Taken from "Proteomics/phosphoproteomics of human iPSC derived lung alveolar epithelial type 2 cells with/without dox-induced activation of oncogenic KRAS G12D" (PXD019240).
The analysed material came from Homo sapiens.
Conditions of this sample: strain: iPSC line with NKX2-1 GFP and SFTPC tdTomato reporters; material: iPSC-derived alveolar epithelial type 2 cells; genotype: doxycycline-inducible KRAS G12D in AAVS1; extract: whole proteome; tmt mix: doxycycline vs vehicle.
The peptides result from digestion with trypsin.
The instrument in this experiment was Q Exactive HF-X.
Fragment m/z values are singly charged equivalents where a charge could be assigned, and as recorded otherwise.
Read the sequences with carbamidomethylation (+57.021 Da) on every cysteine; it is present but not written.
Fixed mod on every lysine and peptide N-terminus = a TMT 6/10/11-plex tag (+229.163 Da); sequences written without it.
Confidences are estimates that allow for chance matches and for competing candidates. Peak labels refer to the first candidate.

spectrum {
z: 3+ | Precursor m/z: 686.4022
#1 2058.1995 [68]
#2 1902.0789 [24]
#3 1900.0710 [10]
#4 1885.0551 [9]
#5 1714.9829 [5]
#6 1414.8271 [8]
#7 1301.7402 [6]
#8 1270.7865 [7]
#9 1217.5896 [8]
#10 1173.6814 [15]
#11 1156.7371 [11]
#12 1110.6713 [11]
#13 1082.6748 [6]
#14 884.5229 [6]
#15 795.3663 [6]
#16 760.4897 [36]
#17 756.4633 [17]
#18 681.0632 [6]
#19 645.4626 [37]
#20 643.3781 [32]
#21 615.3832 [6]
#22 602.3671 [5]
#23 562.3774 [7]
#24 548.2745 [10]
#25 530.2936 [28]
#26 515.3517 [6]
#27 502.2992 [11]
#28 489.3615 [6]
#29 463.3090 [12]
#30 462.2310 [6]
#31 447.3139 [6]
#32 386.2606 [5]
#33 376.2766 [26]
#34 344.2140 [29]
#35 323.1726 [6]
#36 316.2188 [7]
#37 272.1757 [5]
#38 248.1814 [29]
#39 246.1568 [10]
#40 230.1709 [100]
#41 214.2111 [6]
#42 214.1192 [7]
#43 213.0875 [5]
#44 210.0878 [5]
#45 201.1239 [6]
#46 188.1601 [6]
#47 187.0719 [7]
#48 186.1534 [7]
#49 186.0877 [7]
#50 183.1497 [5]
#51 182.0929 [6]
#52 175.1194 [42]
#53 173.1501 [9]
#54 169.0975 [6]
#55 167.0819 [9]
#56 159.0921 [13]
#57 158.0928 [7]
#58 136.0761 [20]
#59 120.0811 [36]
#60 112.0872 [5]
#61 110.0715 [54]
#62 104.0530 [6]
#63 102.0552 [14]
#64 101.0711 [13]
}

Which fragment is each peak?
175.1194 is y1, 645.4626 is y3, 760.4897 is y4, 1173.6814 is y8, 1301.7402 is y9, 1414.8271 is y10, 344.2140 is b1, 530.2936 is b2, 643.3781 is b3, 756.4633 is b4, 884.5229 is b5, 158.0928 is y1-NH3, 515.3517 is y2-NH3, 316.2188 is a1, 502.2992 is a2, 615.3832 is a3, 101.0711 is imm(Q), 112.0872 is imm(R-NH3), 159.0921 is imm(W), 230.1709 is whole tag

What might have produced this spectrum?
NWLLQGQLDDIKR
ID confidence: 99%
Also possible: none in contention

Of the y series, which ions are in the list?
y1, y3, y4, y8, y9 and y10.

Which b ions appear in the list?
b1, b2, b3, b4 and b5.

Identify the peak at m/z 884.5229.
The ion observed at m/z 884.5229 is b5. It represents the first 5 residues (NWLLQ), charge 1+.

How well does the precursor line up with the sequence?
The computed m/z is 686.4018; the error is therefore +0.6 ppm.